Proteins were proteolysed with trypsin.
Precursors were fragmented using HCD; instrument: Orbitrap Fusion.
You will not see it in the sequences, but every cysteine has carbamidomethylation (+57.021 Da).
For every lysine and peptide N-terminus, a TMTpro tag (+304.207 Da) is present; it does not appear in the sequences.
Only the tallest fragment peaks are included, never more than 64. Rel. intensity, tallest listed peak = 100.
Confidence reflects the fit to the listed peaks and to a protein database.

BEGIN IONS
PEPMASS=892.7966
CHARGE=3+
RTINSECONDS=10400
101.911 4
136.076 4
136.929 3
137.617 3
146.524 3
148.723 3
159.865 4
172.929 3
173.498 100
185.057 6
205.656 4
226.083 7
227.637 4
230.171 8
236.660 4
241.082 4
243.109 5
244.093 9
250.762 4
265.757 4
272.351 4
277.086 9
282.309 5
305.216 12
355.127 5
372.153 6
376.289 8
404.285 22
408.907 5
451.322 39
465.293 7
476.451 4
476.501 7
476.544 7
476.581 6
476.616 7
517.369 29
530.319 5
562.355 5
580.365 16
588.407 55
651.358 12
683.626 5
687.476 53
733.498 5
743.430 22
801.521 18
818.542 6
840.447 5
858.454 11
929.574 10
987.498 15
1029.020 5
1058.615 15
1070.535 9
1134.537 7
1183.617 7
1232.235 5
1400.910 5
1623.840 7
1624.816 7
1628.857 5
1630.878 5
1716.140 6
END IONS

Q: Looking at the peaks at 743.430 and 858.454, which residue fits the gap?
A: That is a gap of 115.024, so it matches aspartate (D) (residue mass 115.027).

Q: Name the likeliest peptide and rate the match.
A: VLAVNQENEQLM[Oxidation]EDYEK
P(correct): 99%

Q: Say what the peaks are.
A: y1 451.32; y2 580.37; y3 743.43; y4 858.45; y5 987.50; y6 1134.54; b1 404.29; b2 517.37; b3 588.41; b4 687.48; b5 801.52; b6 929.57; b7 1058.62; y2-H2O 562.36; y4-H2O 840.45; y6-CH4SO 1070.54; y7-CH4SO 1183.62; a1 376.29; internal EN-H2O 226.08; internal NQ 243.11; internal EN 244.09; internal M[Oxidation]E 277.09; internal NQE 372.15; immonium Y 136.08; tag ion 305.22

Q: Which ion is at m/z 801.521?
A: At m/z 801.521 the ion is b5, which denotes the first 5 residues (VLAVN), charge 1+.

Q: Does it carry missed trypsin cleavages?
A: No missed sites.